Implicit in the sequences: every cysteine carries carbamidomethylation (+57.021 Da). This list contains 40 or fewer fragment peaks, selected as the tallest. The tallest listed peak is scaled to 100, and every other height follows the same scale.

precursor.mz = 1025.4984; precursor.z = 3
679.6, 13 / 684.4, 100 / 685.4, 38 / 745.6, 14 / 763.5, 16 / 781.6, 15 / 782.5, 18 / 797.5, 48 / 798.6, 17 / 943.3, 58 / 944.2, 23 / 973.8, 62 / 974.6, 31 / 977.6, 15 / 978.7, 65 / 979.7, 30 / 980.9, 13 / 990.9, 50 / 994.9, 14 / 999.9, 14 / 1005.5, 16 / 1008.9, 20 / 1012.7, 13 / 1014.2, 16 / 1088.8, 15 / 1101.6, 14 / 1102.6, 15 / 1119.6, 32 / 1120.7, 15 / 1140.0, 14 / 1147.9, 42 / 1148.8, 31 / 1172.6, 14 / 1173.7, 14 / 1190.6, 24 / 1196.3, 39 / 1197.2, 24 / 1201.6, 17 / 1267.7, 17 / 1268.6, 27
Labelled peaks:
684.4: y6+
797.5: y7+
943.3: y17++
978.7: y18++
1014.2: y19++
1147.9: y22++
781.6: b8+
977.6: b10+
1119.6: b12+
1190.6: b13+
990.9: b20++
1140.0: b23++
1196.3: b24++
1101.6: b12-H2O+
1172.6: b13-H2O+
685.4: y6+ 13C
798.6: y7+ 13C
1120.7: b12+ 13C
Hits:
1. TSSFLSSAPVAAAPELYGACAPELPGEPER (tentative, 60%)
Observed mass: 3073.473 Da

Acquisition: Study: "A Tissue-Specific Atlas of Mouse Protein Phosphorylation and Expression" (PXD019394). The sample was prepared from Mus musculus. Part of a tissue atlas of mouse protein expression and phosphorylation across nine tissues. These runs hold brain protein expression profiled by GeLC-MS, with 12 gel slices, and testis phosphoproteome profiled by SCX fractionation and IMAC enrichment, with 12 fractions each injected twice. Recorded for this sample: run type: fraction series; material: brain; extract: whole proteome, in-gel tryptic digest; fraction: 3. Peptides were generated by digestion with trypsin. Instrument = LTQ Orbitrap; fragmentation = CID. MS2 resolution: low (0.5 m/z tolerance).